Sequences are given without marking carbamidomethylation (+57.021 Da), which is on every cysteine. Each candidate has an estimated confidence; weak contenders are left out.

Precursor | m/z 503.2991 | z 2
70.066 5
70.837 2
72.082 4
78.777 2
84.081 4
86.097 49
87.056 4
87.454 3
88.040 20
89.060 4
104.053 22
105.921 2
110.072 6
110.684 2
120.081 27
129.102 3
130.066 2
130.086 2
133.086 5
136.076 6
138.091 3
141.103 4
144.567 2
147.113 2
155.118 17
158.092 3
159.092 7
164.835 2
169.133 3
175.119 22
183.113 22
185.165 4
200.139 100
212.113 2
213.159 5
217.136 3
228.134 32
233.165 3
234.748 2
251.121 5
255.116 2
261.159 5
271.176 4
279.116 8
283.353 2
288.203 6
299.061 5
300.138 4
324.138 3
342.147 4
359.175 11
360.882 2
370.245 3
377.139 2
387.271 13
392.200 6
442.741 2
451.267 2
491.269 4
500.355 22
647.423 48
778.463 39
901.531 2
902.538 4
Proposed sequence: NLMFIVLR [confident, 99%]
Modifications: none; Formula: C47H80N12O10S; Calculated monoisotopic mass: 1004.5841 Da; Error: -0.5 ppm; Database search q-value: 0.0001; Species: Dicentrarchus labrax; Measured neutral mass: 1004.584 Da; Order not shown by the fragments: N1-L2
Fragment ions: 72.082 Imm-V, 86.097 Imm-L/I, 87.056 a1, 104.053 Imm-M, 120.081 Imm-F, 158.092 y1-NH3, 175.119 y1, 185.165 internal IV-CO, 200.139 a2, 213.159 internal IV, 228.134 b2, 233.165 internal FI-CO, 251.121 internal MF-CO, 261.159 internal FI, 271.176 y2-NH3, 279.116 internal MF, 288.203 y2, 342.147 b3-NH3, 359.175 b3, 370.245 y3-NH3, 387.271 y3, 392.200 internal LMF, 491.269 internal MFIV, 500.355 y4, 647.423 y5, 778.463 y6

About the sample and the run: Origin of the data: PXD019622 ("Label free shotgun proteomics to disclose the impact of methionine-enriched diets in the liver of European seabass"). Taxonomy: Dicentrarchus labrax. Conditions of this sample: material: liver; time: 85 days of feeding. Proteins were cut into peptides with trypsin. Run on Q Exactive.